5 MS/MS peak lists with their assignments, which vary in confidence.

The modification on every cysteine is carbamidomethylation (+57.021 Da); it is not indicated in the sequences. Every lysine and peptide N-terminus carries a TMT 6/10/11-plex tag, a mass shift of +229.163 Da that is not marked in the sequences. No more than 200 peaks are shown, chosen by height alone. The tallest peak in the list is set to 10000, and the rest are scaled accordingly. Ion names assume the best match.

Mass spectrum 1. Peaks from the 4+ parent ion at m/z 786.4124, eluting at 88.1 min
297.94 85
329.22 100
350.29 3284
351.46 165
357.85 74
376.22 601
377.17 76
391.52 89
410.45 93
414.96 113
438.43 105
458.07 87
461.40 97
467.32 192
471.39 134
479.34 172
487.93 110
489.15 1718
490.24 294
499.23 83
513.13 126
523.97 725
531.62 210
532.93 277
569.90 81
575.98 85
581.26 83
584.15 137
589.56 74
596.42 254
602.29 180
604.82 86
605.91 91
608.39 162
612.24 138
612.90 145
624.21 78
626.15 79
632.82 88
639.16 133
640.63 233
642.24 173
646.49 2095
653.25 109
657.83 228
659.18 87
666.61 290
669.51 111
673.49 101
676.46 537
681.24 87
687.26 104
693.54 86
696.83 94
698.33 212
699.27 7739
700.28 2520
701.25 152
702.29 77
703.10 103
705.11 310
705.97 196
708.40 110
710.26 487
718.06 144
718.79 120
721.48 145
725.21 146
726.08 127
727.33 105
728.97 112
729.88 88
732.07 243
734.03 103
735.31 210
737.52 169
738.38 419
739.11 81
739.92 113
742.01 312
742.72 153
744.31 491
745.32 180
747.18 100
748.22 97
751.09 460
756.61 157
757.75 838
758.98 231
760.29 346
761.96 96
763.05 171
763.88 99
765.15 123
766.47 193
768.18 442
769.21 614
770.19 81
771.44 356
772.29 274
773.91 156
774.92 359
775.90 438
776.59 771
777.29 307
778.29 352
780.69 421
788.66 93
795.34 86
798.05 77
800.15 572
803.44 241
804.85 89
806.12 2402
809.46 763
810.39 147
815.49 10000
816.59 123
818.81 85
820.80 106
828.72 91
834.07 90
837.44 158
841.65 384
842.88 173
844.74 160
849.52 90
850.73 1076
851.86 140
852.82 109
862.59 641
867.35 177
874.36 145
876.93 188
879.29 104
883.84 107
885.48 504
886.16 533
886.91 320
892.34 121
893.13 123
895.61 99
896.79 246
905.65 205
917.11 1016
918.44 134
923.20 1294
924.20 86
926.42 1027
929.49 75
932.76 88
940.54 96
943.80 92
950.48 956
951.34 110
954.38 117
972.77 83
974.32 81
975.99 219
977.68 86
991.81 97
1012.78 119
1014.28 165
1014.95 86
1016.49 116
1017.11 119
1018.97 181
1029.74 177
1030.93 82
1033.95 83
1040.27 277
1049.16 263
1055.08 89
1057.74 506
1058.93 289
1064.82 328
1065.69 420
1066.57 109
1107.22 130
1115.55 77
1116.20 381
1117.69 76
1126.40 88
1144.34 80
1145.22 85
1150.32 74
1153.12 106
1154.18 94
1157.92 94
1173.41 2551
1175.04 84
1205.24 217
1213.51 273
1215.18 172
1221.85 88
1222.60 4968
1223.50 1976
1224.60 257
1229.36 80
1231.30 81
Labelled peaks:
376.22  y1
489.15  y2
699.27  y4
350.29  y4++
926.42  y15++
975.99  y16++
646.49  b10++
1173.41  b20++
1222.60  b21++
377.17  y1 isotope
490.24  y2 isotope
700.28  y4 isotope
What it could be:
1. VEPYSSTAQVQFDEPEATGGVPILK + a sodium ion in place of a proton (+21.982 Da) (site open) (weak, 40%)
2. other (weak, 60%)
Observed mass: 3141.620 Da

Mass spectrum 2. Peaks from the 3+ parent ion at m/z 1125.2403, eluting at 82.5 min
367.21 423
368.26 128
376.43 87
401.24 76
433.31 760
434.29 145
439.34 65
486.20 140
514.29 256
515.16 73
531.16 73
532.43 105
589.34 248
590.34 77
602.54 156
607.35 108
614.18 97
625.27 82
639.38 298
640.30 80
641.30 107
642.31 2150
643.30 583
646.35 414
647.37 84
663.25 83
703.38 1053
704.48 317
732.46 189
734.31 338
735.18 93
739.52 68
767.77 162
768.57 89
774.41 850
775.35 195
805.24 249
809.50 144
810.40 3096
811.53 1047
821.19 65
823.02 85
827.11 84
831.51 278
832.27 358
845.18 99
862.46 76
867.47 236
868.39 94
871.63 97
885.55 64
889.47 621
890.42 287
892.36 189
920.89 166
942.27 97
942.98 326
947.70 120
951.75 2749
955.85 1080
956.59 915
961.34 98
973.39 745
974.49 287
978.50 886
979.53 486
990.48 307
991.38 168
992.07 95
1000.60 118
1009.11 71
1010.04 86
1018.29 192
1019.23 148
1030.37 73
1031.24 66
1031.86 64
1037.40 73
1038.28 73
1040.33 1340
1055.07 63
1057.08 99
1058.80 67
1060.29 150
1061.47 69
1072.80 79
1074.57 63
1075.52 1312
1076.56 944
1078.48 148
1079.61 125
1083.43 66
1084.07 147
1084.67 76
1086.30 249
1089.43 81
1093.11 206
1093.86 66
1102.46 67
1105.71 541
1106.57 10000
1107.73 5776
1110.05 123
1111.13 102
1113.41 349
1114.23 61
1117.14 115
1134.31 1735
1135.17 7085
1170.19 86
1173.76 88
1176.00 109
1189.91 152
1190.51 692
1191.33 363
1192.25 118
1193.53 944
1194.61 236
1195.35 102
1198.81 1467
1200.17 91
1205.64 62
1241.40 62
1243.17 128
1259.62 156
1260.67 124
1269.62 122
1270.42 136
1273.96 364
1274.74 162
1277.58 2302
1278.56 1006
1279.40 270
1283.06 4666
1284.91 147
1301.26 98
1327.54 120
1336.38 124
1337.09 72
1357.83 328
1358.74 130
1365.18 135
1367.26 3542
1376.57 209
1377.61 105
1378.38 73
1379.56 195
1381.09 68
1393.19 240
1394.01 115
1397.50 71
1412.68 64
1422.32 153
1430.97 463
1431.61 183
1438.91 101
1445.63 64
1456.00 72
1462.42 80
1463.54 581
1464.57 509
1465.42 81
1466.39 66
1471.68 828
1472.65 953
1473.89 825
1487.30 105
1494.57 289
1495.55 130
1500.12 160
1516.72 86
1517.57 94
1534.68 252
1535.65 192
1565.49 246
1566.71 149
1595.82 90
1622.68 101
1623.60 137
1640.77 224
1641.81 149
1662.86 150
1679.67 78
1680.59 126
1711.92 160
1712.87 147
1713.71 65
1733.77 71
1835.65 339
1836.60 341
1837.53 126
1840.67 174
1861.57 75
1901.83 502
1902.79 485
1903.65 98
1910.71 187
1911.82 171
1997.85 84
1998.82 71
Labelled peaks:
433.31  y2
589.34  y4
646.35  y5
703.38  y6
774.41  y7
1075.52  y10
1190.51  y11
1277.58  y12
639.38  y12++
1376.57  y13
1463.54  y14
1534.68  y15
867.47  y17++
1901.83  y19
951.75  y19++
1134.31  y23++
1198.81  y24++
1283.06  y26++
642.31  b4
810.40  b6
978.50  b8
1106.57  b9
1472.65  b13
1640.77  b15
955.85  b18++
1393.19  b28++
1471.68  b30++
990.48  b19-H2O++
1040.33  b20-H2O++
434.29  y2 isotope
590.34  y4 isotope
643.30  b4 isotope
647.37  y5 isotope
704.48  y6 isotope
775.35  y7 isotope
811.53  b6 isotope
979.53  b8 isotope
1076.56  y10 isotope
1107.73  b9 isotope
1191.33  y11 isotope
1278.56  y12 isotope
1377.61  y13 isotope
1464.57  y14 isotope
1535.65  y15 isotope
1641.81  b15 isotope
1902.79  y19 isotope
What it could be:
1. GNLQPAPAQPPGDPAAQASVSN(+0.98)GEDAGGGVGK (strong, 95%)
Formula: C137[13C]8H231N39[15N]2O51
Calculated mass: 3372.6952 Da
Precursor mass error: +1.2 ppm
Explained intensity: 61%
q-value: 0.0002
Protein: Ubiquitin domain-containing protein UBFD1 (Ubfd1, Q78JW9)
Observed mass: 3372.699 Da

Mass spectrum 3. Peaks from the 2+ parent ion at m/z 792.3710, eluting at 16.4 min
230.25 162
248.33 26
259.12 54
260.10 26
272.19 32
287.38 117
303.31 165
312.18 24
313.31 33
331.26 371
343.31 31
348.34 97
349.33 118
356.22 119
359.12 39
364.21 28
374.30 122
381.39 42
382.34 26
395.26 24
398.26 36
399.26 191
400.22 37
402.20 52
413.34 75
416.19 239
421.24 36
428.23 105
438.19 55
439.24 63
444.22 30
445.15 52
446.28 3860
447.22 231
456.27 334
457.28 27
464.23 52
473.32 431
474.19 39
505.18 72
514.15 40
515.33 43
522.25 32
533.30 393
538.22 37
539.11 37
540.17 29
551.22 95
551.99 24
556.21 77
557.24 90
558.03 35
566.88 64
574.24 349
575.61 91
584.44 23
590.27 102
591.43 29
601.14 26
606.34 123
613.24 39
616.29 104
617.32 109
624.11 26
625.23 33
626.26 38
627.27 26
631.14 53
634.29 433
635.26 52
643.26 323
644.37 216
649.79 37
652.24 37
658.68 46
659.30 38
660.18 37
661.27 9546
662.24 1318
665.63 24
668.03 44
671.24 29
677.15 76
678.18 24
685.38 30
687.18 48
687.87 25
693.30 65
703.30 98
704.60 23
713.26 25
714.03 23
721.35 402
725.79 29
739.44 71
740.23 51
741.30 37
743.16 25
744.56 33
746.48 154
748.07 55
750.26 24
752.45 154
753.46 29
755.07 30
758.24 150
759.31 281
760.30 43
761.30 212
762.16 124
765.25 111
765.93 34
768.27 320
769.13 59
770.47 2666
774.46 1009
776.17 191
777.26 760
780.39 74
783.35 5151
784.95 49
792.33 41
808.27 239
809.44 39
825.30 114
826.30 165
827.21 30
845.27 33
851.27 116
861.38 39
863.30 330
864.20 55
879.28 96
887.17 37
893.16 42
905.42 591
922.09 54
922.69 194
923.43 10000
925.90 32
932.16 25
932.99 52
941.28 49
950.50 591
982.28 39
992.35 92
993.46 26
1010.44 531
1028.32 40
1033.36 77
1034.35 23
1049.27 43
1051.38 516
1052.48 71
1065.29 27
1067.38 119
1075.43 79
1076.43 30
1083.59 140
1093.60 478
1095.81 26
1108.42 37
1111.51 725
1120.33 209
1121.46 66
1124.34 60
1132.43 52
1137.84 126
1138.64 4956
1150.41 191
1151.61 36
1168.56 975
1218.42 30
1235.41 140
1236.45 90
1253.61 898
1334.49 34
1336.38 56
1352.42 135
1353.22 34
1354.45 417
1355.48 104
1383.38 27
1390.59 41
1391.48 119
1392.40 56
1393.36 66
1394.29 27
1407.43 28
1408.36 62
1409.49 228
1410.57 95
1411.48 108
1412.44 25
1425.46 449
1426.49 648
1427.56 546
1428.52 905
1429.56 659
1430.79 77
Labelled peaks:
416.19  y4
473.32  y5
574.24  y6
661.27  y7
863.30  y9
950.50  y10
1051.38  y11
1138.64  y12
1253.61  y13
331.26  b1
446.28  b2
533.30  b3
634.29  b4
721.35  b5
808.27  b6
923.43  b7
1010.44  b8
1111.51  b9
1168.56  b10
1409.49  b13
456.27  y5-NH3
643.26  y7-H2O
759.31  y8-NH3
905.42  b7-H2O
1093.60  b9-H2O
783.35  prec-H2O++
447.22  b2 isotope
457.28  y5-NH3 isotope
474.19  y5 isotope
635.26  b4 isotope
662.24  y7 isotope
760.30  y8-NH3 isotope
809.44  b6 isotope
864.20  y9 isotope
1052.48  y11 isotope
1410.57  b13 isotope
What it could be:
1. TDSTSSN(+0.98)STGPSGR (very strong, 99%)
Formula: C58[13C]4H103N18[15N]O29
Calculated mass: 1582.7274 Da
Precursor mass error: +0.1 ppm
Explained intensity: 71%
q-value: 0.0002
Protein: G protein-regulated inducer of neurite outgrowth 1 (Gprin1, Q3UNH4)
Observed mass: 1582.727 Da

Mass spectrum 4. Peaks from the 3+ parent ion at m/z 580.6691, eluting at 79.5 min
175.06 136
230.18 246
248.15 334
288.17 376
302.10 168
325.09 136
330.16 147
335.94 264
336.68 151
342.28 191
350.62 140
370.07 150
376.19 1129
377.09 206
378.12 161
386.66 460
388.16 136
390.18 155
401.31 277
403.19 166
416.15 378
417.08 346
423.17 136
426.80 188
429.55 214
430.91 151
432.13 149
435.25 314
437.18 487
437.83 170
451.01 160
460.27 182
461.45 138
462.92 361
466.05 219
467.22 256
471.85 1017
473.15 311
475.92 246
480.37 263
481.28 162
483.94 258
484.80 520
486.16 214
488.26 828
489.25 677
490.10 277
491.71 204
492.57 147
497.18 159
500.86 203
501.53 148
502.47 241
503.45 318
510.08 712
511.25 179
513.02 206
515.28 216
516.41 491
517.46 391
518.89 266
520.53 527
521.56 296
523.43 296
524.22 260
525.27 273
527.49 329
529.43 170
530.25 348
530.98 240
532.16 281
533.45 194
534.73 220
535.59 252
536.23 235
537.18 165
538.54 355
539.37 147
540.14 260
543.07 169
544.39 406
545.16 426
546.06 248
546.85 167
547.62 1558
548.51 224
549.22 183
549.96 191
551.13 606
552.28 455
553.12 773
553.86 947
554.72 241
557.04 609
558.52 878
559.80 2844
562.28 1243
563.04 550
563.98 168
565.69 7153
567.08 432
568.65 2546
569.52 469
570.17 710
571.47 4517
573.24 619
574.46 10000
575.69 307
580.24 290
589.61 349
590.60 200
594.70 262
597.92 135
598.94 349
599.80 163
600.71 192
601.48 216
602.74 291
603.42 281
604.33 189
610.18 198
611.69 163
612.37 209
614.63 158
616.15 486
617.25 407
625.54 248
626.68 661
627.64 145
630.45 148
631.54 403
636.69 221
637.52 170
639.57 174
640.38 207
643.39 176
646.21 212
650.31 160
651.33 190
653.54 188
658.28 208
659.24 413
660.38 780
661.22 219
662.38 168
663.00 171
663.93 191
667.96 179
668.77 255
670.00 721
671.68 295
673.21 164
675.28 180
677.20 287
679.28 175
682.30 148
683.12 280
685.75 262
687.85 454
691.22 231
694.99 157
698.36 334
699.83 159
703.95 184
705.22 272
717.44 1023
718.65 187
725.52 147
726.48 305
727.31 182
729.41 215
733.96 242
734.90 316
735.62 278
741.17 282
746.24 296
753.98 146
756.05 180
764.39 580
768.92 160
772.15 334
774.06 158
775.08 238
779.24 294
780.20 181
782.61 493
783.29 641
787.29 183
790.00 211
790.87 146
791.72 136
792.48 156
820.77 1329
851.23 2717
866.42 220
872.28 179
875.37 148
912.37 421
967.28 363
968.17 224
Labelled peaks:
288.17  y2
401.31  y3
488.26  y4
562.28  b8++
471.85  b7-H2O++
717.44  b11-H2O++
574.46  prec-H2O+++
What it could be:
1. STQLLTSYQSLLR isolated at M+1 (moderate, 70%)
2. other (very weak, 30%)
Observed mass: 1738.985 Da (M+1 peak)

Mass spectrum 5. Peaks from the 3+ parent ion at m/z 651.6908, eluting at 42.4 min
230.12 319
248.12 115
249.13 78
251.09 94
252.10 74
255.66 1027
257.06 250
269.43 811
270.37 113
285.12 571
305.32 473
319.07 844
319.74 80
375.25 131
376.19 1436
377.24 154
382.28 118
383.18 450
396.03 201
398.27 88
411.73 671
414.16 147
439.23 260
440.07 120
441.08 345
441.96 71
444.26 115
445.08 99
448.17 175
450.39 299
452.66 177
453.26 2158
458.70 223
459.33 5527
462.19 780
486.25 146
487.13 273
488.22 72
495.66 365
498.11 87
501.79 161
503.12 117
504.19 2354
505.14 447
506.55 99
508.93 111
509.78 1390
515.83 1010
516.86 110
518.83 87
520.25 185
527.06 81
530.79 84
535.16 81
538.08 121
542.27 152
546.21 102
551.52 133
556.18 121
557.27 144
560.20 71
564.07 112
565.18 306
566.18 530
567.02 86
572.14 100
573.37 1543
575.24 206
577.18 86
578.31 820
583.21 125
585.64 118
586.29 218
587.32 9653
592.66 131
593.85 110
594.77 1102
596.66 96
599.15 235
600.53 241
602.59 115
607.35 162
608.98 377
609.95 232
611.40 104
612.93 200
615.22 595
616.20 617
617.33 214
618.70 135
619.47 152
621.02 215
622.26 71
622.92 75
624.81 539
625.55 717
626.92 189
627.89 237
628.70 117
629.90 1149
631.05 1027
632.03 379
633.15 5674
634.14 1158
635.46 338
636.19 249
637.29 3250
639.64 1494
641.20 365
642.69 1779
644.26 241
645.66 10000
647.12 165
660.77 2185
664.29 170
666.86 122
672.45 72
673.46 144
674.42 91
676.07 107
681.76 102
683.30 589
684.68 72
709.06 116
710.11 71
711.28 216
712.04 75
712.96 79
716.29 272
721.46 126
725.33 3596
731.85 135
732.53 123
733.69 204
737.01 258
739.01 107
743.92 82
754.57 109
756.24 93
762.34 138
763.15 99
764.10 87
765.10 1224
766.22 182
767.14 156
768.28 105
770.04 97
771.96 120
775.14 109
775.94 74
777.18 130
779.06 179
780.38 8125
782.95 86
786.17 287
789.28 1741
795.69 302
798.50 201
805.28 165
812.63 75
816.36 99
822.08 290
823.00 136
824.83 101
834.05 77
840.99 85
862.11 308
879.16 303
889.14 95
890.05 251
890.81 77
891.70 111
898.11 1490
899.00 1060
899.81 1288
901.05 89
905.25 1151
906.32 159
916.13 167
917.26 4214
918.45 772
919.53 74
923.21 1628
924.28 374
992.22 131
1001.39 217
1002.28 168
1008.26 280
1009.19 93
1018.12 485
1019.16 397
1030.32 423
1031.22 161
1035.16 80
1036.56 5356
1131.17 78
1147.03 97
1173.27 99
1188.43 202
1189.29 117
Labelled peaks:
376.19  y1
504.19  y2
633.15  y3
780.38  y4
917.26  y5
459.33  y5++
1030.32  y6
515.83  y6++
566.18  y7++
1188.43  y8
594.77  y8++
441.08  b3
637.29  b5
319.07  b5++
765.10  b6
923.21  b8
1036.56  b9
587.32  b10++
660.77  b11++
725.33  b12++
789.28  b13++
615.22  y3-H2O
905.25  b8-H2O
453.26  b8-H2O++
509.78  b9-H2O++
578.31  b10-H2O++
645.66  prec-H2O+++
377.24  y1 isotope
441.96  b3 isotope
505.14  y2 isotope
634.14  y3 isotope
766.22  b6 isotope
906.32  b8-H2O isotope
918.45  y5 isotope
924.28  b8 isotope
1031.22  y6 isotope
1189.29  y8 isotope
What it could be:
1. GD(-18.01)GPVQGTIHFEQK (strong, 85%)
2. other (very weak, 15%)
Formula: C82[13C]8H139N21[15N]2O25
Calculated mass: 1952.0522 Da
Precursor mass error: -0.8 ppm
Explained intensity: 66%
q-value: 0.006
Protein: Superoxide dismutase [Cu-Zn] (Sod1, P08228)
Observed mass: 1952.051 Da

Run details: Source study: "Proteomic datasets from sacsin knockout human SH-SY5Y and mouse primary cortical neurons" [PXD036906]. The biological material was derived from Mus musculus. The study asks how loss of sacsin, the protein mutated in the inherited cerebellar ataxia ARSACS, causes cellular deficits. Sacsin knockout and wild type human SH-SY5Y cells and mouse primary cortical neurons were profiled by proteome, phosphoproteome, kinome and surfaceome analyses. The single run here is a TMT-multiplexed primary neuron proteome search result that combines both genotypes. The proteins underwent trypsin digestion. The spectra were recorded with CID fragmentation. Fragment masses are of low resolution, good to about 0.5 m/z.